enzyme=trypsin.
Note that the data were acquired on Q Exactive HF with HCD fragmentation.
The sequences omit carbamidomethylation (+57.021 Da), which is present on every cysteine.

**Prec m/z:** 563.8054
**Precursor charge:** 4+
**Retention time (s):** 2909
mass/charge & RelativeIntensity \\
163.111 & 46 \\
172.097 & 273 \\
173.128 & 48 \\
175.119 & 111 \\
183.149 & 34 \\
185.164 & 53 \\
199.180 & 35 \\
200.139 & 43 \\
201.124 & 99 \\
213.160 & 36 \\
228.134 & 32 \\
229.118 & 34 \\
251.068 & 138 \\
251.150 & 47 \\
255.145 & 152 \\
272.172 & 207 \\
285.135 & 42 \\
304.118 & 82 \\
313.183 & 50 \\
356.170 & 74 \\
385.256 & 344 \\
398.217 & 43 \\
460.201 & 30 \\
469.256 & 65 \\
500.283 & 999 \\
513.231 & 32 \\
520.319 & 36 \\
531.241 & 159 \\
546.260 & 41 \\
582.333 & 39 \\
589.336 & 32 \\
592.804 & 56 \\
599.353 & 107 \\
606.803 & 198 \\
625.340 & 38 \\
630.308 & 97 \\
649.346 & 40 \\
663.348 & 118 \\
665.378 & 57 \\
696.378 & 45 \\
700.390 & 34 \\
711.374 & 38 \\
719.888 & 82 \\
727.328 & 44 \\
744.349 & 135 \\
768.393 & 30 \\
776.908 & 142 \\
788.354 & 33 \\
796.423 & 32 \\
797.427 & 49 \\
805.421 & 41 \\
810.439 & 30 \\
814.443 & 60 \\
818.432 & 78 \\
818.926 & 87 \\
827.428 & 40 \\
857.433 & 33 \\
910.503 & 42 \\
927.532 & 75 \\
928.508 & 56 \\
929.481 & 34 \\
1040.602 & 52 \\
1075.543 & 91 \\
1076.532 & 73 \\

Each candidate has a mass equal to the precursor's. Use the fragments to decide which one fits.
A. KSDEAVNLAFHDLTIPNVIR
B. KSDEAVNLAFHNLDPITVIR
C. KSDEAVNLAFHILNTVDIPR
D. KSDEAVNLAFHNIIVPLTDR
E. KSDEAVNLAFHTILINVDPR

The peptide is KSDEAVNLAFHILNTVDIPR (C).

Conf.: almost certain, 99%
Annotated peaks: 175.119 -> y1 | 272.172 -> y2 | 385.256 -> y3 | 500.283 -> y4 | 599.353 -> y5 | 700.390 -> y6 | 814.443 -> y7 | 927.532 -> y8 | 1040.602 -> y9 | 589.336 -> y10++ | 460.201 -> b4 | 531.241 -> b5 | 630.308 -> b6 | 744.349 -> b7 | 857.433 -> b8 | 1075.543 -> b10 | 606.803 -> b11++ | 663.348 -> b12++ | 719.888 -> b13++ | 776.908 -> b14++ | 827.428 -> b15++ | 255.145 -> y2-NH3 | 582.333 -> y5-NH3 | 796.423 -> y7-H2O | 797.427 -> y7-NH3 | 910.503 -> y8-NH3 | 513.231 -> b5-H2O | 727.328 -> b7-NH3 | 711.374 -> b13-NH3++ | 768.393 -> b14-NH3++ | 818.432 -> b15-H2O++ | 818.926 -> b15-NH3++ | 173.128 -> internal-TV-CO | 200.139 -> internal-NL-CO | 201.124 -> internal-TV | 228.134 -> internal-NL | 229.118 -> internal-DI | 251.150 -> internal-HI | 285.135 -> internal-FH | 356.170 -> internal-AFH | 398.217 -> internal-FHI | 469.256 -> internal-LAFH